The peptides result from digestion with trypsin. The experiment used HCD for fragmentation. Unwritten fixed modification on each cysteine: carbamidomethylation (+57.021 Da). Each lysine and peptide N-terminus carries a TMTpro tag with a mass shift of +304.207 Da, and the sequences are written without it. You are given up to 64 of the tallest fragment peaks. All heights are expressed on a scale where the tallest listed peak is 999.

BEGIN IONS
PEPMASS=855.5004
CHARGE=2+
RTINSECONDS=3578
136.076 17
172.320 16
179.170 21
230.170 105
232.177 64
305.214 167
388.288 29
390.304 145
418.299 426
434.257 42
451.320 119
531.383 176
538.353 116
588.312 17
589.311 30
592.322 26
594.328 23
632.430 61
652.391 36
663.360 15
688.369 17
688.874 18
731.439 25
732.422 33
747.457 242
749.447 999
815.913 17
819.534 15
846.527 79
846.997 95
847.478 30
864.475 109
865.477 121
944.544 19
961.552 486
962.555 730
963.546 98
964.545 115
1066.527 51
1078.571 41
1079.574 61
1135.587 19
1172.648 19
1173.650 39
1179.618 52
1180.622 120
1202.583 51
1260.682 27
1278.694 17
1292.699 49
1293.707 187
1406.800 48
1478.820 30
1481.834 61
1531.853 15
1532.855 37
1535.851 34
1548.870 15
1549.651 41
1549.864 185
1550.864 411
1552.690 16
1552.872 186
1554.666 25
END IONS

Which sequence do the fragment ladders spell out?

The precursor has m/z 855.5004 and charge 2+, which gives a neutral mass of 1708.986 Da.

Starting from water plus a proton (19.018), the y series reads from the C-terminus:
y1 451.320: +432.302 = K(+304.21)
y2 538.353: +87.033 = S
y3 652.391: +114.038 = N
y4 749.447: +97.056 = P
y5 864.475: +115.028 = D
y6 963.546: +99.071 = V
y7 1078.571: +115.025 = D
y8 1179.618: +101.047 = T
y9 1292.699: +113.081 = L/I
Step from the last y ion to MH+: 417.29 = L/I with the terminal +304.21

Start at 1.007 (a proton) and follow the b series from the N-terminus:
b1 418.299: +417.292 = L/I with the terminal +304.21
b2 531.383: +113.084 = L/I
b3 632.430: +101.047 = T
b4 747.457: +115.027 = D
b5 846.527: +99.070 = V
b6 961.552: +115.025 = D
b8 1172.648: +211.096 = a gap (could be N + P, in either order)
Difference between MH+ less water and the last b ion: 519.33 = a gap (could be K(+304.21) + S, in either order)

Assigned peptide ILTDVDPNSK, theoretical mass 1708.986 Da. The steps do not tell L from I, so the letters chosen there are not shown by the ladders.

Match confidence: near certain
Labelled peaks: intact tag at 305.214 | a1 at 390.304 | b1 at 418.299 | y1 at 451.320 | b2 at 531.383 | y2 at 538.353 | b3 at 632.430 | y3 at 652.391 | y4-H2O at 731.439 | y4-NH3 at 732.422 | b4 at 747.457 | y4 at 749.447 | b5 at 846.527 | y5 at 864.475 | y5 isotope at 865.477 | b6 at 961.552 | y6 at 963.546 | y6 isotope at 964.545 | y7 at 1078.571 | b8 at 1172.648 | y8 at 1179.618 | y9 at 1292.699